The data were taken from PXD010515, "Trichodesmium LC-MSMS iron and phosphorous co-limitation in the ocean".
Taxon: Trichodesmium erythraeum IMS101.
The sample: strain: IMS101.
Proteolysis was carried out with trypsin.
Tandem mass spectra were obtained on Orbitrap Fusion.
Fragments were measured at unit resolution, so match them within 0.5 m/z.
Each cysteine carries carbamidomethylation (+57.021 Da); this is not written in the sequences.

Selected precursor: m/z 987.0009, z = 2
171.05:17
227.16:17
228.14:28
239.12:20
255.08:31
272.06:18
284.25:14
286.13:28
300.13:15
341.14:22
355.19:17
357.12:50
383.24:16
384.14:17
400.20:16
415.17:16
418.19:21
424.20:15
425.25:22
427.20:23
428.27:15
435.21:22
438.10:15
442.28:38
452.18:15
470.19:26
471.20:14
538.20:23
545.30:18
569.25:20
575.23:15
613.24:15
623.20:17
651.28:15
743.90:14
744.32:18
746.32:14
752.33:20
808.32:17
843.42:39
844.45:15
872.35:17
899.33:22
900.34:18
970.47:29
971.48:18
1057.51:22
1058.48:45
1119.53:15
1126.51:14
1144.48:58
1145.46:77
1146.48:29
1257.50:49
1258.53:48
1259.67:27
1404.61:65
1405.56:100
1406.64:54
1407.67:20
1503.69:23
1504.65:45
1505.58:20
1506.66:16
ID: ADLGLVFISSAFTSEYPR (prob. 0.99)
Monoisotopic mass: 1971.9942 Da
Cleavages seen: 12 of 17
Protein match: FIST C-domain domain-containing protein (Tery_3390, Q10Z33)
Protein's organism: Trichodesmium erythraeum
Peak labels:
  435.21 y(3)
  651.28 y(5)
  752.33 y(6)
  899.33 y(7)
  970.47 y(8)
  1057.51 y(9)
  1144.48 y(10)
  1257.50 y(11)
  1404.61 y(12)
  1503.69 y(13)
  300.13 b(3)
  357.12 b(4)
  470.19 b(5)
  569.25 b(6)
  255.08 y(2)-NH3
  418.19 y(3)-NH3
  1126.51 y(10)-H2O
  452.18 b(5)-H2O
  442.28 a(5)
  272.06 y(2) or a(3)
  971.48 y(8) 13C
  1258.53 y(11) 13C